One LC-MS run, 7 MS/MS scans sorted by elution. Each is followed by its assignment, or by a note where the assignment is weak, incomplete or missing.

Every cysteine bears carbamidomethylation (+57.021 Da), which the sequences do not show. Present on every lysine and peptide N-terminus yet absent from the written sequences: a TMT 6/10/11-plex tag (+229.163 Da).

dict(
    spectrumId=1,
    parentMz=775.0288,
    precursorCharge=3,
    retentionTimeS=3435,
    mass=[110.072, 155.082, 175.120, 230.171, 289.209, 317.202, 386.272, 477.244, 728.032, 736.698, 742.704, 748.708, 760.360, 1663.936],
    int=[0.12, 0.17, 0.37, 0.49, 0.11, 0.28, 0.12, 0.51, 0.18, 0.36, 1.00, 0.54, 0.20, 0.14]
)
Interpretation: unidentified
Precursor neutral mass: 2322.065 Da

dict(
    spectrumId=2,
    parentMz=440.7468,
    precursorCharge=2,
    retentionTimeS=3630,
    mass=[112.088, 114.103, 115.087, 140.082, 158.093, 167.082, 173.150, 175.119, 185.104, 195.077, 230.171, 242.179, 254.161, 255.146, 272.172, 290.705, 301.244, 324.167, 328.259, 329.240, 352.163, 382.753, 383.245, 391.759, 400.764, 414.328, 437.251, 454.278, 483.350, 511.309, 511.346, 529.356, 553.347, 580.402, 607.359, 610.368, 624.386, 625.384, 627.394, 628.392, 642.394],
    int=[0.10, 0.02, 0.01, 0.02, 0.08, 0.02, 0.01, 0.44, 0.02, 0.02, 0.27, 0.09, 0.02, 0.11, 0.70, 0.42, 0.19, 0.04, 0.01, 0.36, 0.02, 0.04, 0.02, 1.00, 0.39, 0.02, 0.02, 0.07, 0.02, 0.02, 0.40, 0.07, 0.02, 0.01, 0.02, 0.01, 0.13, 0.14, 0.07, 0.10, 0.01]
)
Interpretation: unknown
Precursor neutral mass: 879.479 Da

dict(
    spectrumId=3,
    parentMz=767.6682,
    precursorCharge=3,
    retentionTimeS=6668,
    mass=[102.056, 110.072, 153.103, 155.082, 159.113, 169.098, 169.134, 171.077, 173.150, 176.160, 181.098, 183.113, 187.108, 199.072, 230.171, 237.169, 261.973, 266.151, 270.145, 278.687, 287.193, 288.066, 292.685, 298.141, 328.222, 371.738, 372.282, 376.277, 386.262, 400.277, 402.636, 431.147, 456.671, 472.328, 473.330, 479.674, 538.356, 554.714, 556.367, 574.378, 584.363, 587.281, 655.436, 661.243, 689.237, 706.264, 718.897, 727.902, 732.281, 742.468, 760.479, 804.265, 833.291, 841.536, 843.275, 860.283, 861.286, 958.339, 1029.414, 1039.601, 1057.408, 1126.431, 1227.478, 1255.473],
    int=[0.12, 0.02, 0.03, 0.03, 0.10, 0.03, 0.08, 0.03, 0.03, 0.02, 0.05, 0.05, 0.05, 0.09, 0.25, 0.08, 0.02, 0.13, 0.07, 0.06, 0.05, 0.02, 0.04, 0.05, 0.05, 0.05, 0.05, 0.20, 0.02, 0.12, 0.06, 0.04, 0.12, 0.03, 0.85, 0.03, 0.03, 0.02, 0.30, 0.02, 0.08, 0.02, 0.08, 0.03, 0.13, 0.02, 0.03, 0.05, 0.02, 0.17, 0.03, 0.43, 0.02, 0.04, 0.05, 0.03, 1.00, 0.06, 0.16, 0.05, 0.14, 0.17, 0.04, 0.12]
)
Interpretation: no peptide assigned
Precursor neutral mass: 2299.983 Da

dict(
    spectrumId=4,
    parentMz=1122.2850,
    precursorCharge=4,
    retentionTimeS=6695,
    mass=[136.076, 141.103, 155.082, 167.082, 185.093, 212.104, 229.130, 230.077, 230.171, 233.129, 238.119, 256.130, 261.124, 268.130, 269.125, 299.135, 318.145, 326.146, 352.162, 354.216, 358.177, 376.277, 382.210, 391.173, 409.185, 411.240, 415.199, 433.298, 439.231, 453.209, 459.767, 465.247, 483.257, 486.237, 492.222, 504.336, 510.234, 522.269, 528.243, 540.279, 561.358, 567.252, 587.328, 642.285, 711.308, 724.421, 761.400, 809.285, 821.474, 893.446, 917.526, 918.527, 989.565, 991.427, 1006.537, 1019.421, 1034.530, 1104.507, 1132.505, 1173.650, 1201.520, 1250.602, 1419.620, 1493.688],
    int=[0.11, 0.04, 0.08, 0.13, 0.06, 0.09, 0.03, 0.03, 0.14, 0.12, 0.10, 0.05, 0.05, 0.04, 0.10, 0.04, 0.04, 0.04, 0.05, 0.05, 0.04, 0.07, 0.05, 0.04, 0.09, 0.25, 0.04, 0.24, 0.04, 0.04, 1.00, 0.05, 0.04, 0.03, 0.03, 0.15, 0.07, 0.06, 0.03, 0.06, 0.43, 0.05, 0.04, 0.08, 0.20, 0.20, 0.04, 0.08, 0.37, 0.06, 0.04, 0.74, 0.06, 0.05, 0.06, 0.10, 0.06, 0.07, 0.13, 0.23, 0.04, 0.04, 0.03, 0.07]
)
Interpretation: unassigned
Precursor neutral mass: 4485.111 Da

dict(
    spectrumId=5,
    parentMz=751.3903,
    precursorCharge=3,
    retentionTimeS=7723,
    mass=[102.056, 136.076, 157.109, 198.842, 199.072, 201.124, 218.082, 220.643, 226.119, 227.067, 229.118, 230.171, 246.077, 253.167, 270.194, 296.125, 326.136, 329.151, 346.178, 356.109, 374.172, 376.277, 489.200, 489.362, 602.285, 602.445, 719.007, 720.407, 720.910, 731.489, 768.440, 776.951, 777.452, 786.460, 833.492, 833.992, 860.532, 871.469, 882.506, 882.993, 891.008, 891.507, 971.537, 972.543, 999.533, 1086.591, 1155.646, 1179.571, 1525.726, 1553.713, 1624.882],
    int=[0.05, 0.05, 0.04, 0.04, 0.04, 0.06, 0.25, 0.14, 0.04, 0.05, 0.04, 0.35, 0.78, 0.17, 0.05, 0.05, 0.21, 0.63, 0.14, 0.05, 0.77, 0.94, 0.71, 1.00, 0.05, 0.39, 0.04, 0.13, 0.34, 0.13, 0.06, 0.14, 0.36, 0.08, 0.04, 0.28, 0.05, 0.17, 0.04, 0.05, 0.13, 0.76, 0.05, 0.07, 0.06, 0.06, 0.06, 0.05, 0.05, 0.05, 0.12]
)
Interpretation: no reliable match
Precursor neutral mass: 2251.149 Da

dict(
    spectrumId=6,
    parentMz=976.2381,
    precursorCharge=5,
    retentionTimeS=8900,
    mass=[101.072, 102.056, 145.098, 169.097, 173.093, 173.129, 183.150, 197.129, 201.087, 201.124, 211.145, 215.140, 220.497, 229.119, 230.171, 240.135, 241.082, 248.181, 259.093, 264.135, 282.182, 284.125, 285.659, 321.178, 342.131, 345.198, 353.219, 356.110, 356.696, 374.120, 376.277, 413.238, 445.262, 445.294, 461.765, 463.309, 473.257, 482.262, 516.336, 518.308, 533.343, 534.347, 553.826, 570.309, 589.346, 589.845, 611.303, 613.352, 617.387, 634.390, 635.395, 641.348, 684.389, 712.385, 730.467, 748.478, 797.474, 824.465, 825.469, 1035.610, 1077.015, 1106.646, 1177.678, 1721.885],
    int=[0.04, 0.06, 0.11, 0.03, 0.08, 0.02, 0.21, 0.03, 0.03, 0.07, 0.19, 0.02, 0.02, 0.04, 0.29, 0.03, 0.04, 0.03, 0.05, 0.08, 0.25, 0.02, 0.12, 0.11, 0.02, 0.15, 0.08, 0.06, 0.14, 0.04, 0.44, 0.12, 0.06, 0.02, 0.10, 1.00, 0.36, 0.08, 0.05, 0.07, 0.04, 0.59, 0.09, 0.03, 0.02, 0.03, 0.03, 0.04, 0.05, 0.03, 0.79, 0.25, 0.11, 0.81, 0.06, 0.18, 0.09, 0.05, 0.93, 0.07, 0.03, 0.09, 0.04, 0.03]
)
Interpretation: none found
Precursor neutral mass: 4876.154 Da

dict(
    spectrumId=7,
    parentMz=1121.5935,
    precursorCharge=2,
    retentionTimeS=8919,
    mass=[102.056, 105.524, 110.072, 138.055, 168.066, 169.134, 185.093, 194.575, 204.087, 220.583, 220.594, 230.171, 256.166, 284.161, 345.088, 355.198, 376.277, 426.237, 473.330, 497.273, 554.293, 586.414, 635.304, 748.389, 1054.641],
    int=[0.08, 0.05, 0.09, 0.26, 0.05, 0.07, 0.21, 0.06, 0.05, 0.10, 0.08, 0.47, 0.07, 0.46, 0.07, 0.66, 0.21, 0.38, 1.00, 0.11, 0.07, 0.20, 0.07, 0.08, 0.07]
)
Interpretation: no peptide assigned
Precursor neutral mass: 2241.172 Da

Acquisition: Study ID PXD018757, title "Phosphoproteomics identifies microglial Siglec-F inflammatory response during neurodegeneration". The material is from Mus musculus. Proteins were cut into peptides with trypsin. Fragmentation: HCD.